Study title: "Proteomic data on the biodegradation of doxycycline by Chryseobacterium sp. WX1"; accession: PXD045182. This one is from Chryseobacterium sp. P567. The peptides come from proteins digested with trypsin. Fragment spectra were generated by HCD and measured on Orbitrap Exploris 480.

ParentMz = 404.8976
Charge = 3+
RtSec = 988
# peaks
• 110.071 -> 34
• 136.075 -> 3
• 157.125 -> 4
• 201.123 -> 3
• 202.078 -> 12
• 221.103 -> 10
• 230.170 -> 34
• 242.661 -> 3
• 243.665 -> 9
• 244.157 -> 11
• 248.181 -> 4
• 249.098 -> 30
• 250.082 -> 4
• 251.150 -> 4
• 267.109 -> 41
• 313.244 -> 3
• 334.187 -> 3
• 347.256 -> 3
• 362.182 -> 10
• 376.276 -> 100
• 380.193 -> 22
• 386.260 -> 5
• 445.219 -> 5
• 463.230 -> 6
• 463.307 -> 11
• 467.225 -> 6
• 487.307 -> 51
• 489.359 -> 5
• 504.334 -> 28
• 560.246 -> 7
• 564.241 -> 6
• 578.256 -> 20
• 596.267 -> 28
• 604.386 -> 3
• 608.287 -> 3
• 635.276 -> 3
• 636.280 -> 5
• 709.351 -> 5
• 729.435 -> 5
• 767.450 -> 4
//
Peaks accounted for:
| m/z | ion |
|---|---|
| 376.276 | y1+ |
| 504.334 | y2+ |
| 267.109 | b2+ |
| 380.193 | b3+ |
| 596.267 | b5+ |
| 709.351 | b6+ |
| 487.307 | y2-NH3+ |
| 244.157 | y2-NH3++ |
| 249.098 | b2-H2O+ |
| 362.182 | b3-H2O+ |
| 463.230 | b4-H2O+ |
| 578.256 | b5-H2O+ |
| 251.150 | int(HL) |
| 467.225 | int(HLTD) |
| 110.071 | imm H |
| 230.170 | cleaved tag |
Matches: {"EHLTDLQK(+229.16)": "almost certain, 99%"}
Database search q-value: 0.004
Observed mass: 1211.671 Da